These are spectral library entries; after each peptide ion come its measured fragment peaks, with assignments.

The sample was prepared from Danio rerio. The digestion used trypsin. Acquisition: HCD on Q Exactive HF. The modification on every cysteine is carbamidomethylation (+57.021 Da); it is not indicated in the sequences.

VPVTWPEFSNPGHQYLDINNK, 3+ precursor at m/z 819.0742
110.072 (12.0) Imm-H
120.081 (32.5) Imm-F
129.103 (19.2) y(1)-H2O
130.086 (7.0) y(1)-NH3
136.076 (13.6) Imm-Y
147.113 (17.4) y(1)
159.092 (15.3) Imm-W
169.134 (50.0) a(2)
185.165 (6.6)
197.129 (74.3) b(2)
201.125 (8.8) internal VT
213.457 (21.3)
227.104 (11.5) internal PE
229.094 (21.7) internal NN
260.139 (9.7) internal TW-CO
261.157 (16.3) y(2)
280.165 (17.5) internal PVT-H2O
288.135 (10.0) internal TW
296.197 (17.6) b(3)
298.176 (33.7) internal PVT
316.130 (8.5)
342.181 (8.0)
374.173 (8.2) internal PEF
375.198 (19.3) y(3)
379.233 (15.8) b(4)-H2O
397.244 (18.1) b(4)
456.263 (9.7)
466.246 (10.7)
484.255 (11.6) internal PVTW
488.284 (20.4) y(4)
555.329 (15.4) a(5)
565.313 (12.4) b(5)-H2O
575.248 (10.5) internal PEFSN
583.323 (9.9) b(5)
603.311 (9.6) y(5)
604.294 (10.2)
649.828 (13.7) y(11)²⁺
716.391 (9.8) y(6)
786.052 (12.3) y(20)³⁺
786.376 (14.2)
807.388 (9.7)
823.899 (9.3) y(14)²⁺
824.380 (8.2)
879.459 (15.9) y(7)
923.276 (11.9)
924.281 (24.3)
928.435 (16.8) y(16)-NH3²⁺
936.952 (100.0) y(16)²⁺
990.500 (11.5) y(8)-NH3
994.447 (7.8)
1007.509 (10.4) y(8)
1021.470 (10.4) y(17)-NH3²⁺
1029.986 (24.3) y(17)²⁺
1080.514 (27.7) y(18)²⁺
1130.039 (11.6) y(19)²⁺
1144.570 (6.7) y(9)
1201.598 (7.0) y(10)
1281.619 (8.0) y(11)-NH3
1295.449 (9.9)
1298.664 (30.7) y(11)
1385.593 (8.4)
1386.611 (9.9)
1498.685 (7.6)
1499.720 (8.0) y(13)
Confidence: 0.99

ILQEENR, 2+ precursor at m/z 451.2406
110.072 (6.9)
112.087 (2.3) Imm-R-NH3
116.071 (2.8)
129.103 (26.0)
130.065 (2.5)
130.087 (6.5)
131.118 (2.9)
133.043 (3.1)
136.076 (2.5)
143.118 (8.0)
147.113 (9.2)
157.134 (13.1)
158.093 (3.2) y(1)-NH3
171.113 (3.6)
173.129 (38.5)
175.119 (32.2) y(1)
183.113 (6.1)
185.165 (11.8)
197.130 (5.1)
199.181 (60.4) a(2)
201.124 (8.5)
210.026 (4.1)
213.088 (3.7)
213.160 (3.0)
213.862 (6.2)
214.101 (49.7)
227.176 (16.3) b(2)
241.082 (4.0)
242.097 (8.7)
242.150 (6.3) internal LQ
272.136 (2.7) y(2)-NH3
289.163 (13.4) y(2)
329.151 (14.9) y(5)-H2O²⁺
338.157 (2.8) y(5)²⁺
359.643 (4.5)
369.189 (2.7)
386.217 (25.7)
387.201 (9.6)
394.698 (4.4) y(6)²⁺
418.205 (11.6) y(3)
424.725 (4.6)
442.702 (2.4)
443.219 (5.5)
517.272 (4.1)
529.237 (2.3) y(4)-H2O
547.249 (34.6) y(4)
558.248 (3.9)
575.281 (3.4)
617.330 (3.7)
657.294 (17.7) y(5)-H2O
658.283 (25.0) y(5)-NH3
659.312 (26.1)
672.295 (2.7)
675.308 (100.0) y(5)
689.324 (17.1)
699.231 (5.2)
700.230 (19.5)
701.225 (13.8)
709.342 (2.3)
718.276 (14.9)
730.402 (2.6)
753.360 (2.4)
771.368 (2.8) y(6)-NH3
788.391 (42.2) y(6)
Confidence: 0.99

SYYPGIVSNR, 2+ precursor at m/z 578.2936
110.072 (6.4)
120.082 (11.3)
129.103 (15.3)
130.087 (3.5)
133.061 (3.5)
136.017 (2.5)
136.065 (4.0)
136.076 (61.4) Imm-Y
136.088 (3.1)
141.103 (3.4)
143.118 (3.3)
146.060 (6.1)
147.113 (8.7)
155.082 (8.9) internal PG
158.092 (2.6) y(1)-NH3
159.092 (4.7)
159.113 (5.9) internal VS-CO
166.087 (2.7)
169.098 (3.0) internal VS-H2O
173.129 (2.5)
175.119 (11.8) y(1)
178.053 (2.4)
187.108 (4.9) internal VS
199.181 (5.4)
201.123 (4.5)
212.103 (4.9)
215.141 (3.0)
223.085 (3.9)
223.108 (52.2) a(2)
231.098 (4.1)
239.114 (2.4)
240.135 (2.8)
244.166 (5.5)
251.103 (27.1) b(2)
268.167 (3.3) internal PGI
269.126 (2.6)
280.176 (3.0)
299.135 (2.8)
301.430 (4.1)
371.715 (37.1) y(7)²⁺
376.194 (3.9) y(3)
453.245 (8.7) y(8)²⁺
472.218 (2.9)
475.266 (15.1) y(4)
485.243 (4.8)
487.257 (3.9)
504.277 (5.7)
545.269 (5.5)
560.310 (4.4)
588.344 (5.0) y(5)
594.371 (3.4)
609.265 (3.2)
619.301 (6.3)
645.372 (15.1) y(6)
714.003 (2.5)
718.374 (7.2)
725.395 (4.6) y(7)-NH3
742.422 (100.0) y(7)
814.405 (4.6)
897.413 (3.1)
905.485 (12.4) y(8)
906.473 (5.4)
968.462 (6.9)
1055.489 (6.3)
Confidence: 0.99

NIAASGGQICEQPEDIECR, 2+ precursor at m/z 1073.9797
112.036 (5.4)
135.114 (5.2)
136.076 (12.1)
143.382 (5.2)
147.826 (4.9)
175.120 (6.5) y(1)
200.140 (24.4) a(2)
213.222 (41.9)
228.135 (34.5) b(2)
235.144 (18.7)
246.177 (5.3)
263.139 (13.0)
268.167 (12.2)
280.165 (6.3)
299.171 (27.5) b(3)
301.442 (8.3)
325.185 (6.8)
335.150 (9.7) y(2)
370.211 (6.9) b(4)
379.198 (9.0)
381.249 (10.1)
391.198 (14.3)
457.240 (6.6) b(5)
464.193 (19.8) y(3)
485.242 (6.5)
496.251 (7.2) b(6)-H2O
577.275 (18.3) y(4)
682.322 (6.2) b(8)-NH3
692.301 (9.5) y(5)
694.331 (5.7)
699.343 (6.4) b(8)
763.331 (7.2)
795.402 (6.6) b(9)-NH3
812.421 (7.5) b(9)
818.376 (10.1)
818.876 (12.1)
827.869 (8.6)
918.403 (100.0) y(7)
1046.464 (15.1) y(8)
1101.439 (8.8)
1145.455 (52.1)
1147.439 (7.5)
1175.488 (17.1) y(9)
1180.617 (6.5)
1181.611 (11.2)
1229.536 (7.6) b(12)
1258.543 (12.9)
1318.518 (7.0) y(10)-NH3
1329.568 (12.1)
1330.561 (14.1)
1335.531 (54.6) y(10)
1337.535 (9.0)
1448.606 (20.7) y(11)
1525.695 (32.0)
1526.688 (32.8)
1633.697 (12.2) y(13)
1634.726 (7.6)
1690.705 (18.8) y(14)
1691.733 (11.4)
1777.748 (19.3) y(15)
1919.807 (11.3) y(17)
Confidence: 0.99

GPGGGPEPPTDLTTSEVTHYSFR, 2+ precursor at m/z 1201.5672
124.451 (7.4)
133.558 (8.7)
138.055 (11.9)
168.066 (10.7)
185.481 (7.3)
204.087 (22.0)
269.126 (9.2) b(4)
284.127 (9.1)
300.375 (7.8)
300.739 (7.8)
301.424 (9.2)
301.455 (11.9)
363.186 (8.9)
386.214 (10.1)
409.220 (16.8) y(3)
477.207 (8.1)
489.251 (7.5)
534.231 (23.2) b(7)-H2O
552.244 (52.6) b(7)
566.314 (9.9)
572.284 (14.5) y(4)
682.890 (10.9)
709.340 (21.1) y(5)
810.386 (23.8) y(6)
909.453 (11.5) y(7)
925.955 (100.0) y(16)²⁺
962.414 (19.3) b(11)
1018.544 (16.0)
1039.502 (17.3)
1096.518 (11.3)
1124.539 (12.4) y(21)²⁺
1125.530 (13.4) y(9)
1137.541 (25.6)
1138.053 (48.6)
1184.062 (11.1)
1192.549 (17.1) precursor-H2O²⁺
1193.069 (39.4) precursor-NH3²⁺
1193.545 (19.9)
1226.569 (15.8) y(10)
1304.918 (10.8)
1327.647 (16.2) y(11)
1333.685 (27.4)
1335.663 (10.8)
1440.697 (20.9) y(12)
1753.833 (12.0) y(15)
1850.903 (68.3) y(16)
1852.874 (25.7)
Confidence: 0.99

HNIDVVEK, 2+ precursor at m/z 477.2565
110.072 (66.1) Imm-H
120.081 (40.3)
129.103 (32.0) y(1)-H2O
130.087 (17.8) y(1)-NH3
147.113 (22.1) y(1)
167.082 (17.6)
171.077 (34.1)
175.087 (10.6)
175.119 (34.4)
186.125 (10.5)
199.109 (10.7)
213.729 (12.8)
231.082 (18.4)
231.114 (14.1)
235.108 (100.0)
242.151 (7.3)
252.110 (15.2) b(2)
255.147 (8.7)
256.150 (9.2)
258.146 (16.9) y(2)-H2O
263.105 (9.5)
274.188 (9.6)
276.157 (10.2) y(2)
288.205 (12.2)
292.165 (11.5)
295.142 (7.4)
298.188 (14.9)
342.184 (9.5)
347.187 (7.8) b(3)-H2O
354.214 (26.9)
356.195 (9.4)
363.167 (13.0)
368.848 (8.0)
374.520 (17.1)
374.850 (12.1)
380.193 (25.6)
380.524 (32.4)
380.860 (11.8)
386.196 (14.1)
386.533 (8.1)
395.854 (8.8)
396.187 (9.4)
401.529 (10.4)
401.861 (10.3)
413.253 (11.2)
424.737 (14.0)
430.229 (10.6)
430.725 (10.2)
439.234 (13.0)
442.231 (7.8)
445.217 (10.0)
447.747 (10.6)
454.279 (19.4)
472.290 (36.2)
480.226 (12.1) b(4)
579.288 (22.5) b(5)
583.329 (11.1)
600.351 (13.8)
621.244 (7.6)
678.387 (24.3)
711.382 (19.0)
728.407 (9.4)
741.357 (9.1)
816.445 (17.0) y(7)
Confidence: 0.99